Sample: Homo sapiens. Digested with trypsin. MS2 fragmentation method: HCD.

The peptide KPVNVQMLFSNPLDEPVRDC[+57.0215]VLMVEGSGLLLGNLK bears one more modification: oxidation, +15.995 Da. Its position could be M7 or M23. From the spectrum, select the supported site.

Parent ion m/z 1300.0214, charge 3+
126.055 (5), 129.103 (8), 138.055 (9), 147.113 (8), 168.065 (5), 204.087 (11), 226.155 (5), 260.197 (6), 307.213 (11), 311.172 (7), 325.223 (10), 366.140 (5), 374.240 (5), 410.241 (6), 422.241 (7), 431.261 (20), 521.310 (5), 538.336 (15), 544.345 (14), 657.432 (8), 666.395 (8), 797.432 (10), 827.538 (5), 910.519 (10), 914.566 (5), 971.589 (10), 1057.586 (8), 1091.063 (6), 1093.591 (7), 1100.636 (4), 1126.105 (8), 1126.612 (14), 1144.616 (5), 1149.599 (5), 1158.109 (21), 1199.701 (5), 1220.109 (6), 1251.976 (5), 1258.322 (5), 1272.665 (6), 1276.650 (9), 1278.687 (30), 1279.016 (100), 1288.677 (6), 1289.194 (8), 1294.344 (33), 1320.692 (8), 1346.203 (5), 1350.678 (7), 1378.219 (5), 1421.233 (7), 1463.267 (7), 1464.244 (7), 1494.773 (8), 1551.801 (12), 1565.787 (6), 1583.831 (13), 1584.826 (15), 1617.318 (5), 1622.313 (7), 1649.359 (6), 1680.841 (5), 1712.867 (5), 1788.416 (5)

It is M23, and not M7, that fits b8 at 910.519, y21 2+ at 1158.109 and b14 at 1583.831. Localized to M23: KPVNVQMLFSNPLDEPVRDC[+57.0215]VLM[+15.9949]VEGSGLLLGNLK.

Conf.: confident
Interpreted peaks: 147.113: y1 +K, 260.197: y2 +L, 374.240: y3 +N, 431.261: y4 +G, 544.345: y5 +L, 657.432: y6 +L, 827.538: y8 +GL, 914.566: y9 +S, 971.589: y10 +G, 1100.636: y11 +E, 1199.701: y12 +V, 1093.591: y20 2+, 1158.109: y21 2+ +E, 1320.692: y24 2+ +PLD, 1421.233: y26 2+ +SN, 1494.773: y27 2+ +F, 1680.841: y30 2+ +QML, 226.155: b2 +KP, 325.223: b3 +V, 538.336: b5 +NV, 666.395: b6 +Q, 797.432: b7 +M, 910.519: b8 +L, 1057.586: b9 +F, 1144.616: b10 +S, 1583.831: b14, 1712.867: b15 +E, 1220.109: b21 2+, 1276.650: b22 2+ +L, 1464.244: b25 2+ +M[+15.9949]VE, 129.103: y1-H2O, 1126.105: y21-CH4SO 2+, 1149.599: y21-NH3 2+, 307.213: b3-H2O, 422.241: b4-NH3, 521.310: b5-NH3, 1126.612: b10-H2O, 1278.687: parent-CH4SO 3+, 1294.344: parent-NH3 3+, 311.172: internal-PVN, 410.241: internal-PVNV, 1279.016: parent-CH4SO 3+ isotope, 1584.826: b14 isotope